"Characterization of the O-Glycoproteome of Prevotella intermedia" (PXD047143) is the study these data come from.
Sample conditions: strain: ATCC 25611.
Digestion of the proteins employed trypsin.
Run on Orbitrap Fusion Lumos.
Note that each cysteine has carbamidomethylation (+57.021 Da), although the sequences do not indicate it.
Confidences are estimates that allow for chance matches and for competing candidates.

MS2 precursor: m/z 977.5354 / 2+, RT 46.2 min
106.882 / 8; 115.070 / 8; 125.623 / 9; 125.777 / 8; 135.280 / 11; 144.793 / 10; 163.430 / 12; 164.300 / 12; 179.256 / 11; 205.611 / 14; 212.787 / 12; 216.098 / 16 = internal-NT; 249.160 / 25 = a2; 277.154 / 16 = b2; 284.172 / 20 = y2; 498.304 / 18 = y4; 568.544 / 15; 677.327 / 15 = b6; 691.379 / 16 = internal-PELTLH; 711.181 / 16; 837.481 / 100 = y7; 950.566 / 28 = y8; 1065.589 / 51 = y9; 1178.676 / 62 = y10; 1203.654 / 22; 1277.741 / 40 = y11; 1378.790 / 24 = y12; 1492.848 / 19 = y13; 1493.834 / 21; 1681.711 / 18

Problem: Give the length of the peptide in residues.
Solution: Its length is 17 residues.

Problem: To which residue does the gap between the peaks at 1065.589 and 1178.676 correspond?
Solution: Here the gap is 113.087, a match for leucine or isoleucine (L/I) with its residue mass of 113.084.

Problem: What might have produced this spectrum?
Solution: {"IYGQNTVIDIPELTLHK": "near certain, 99%"}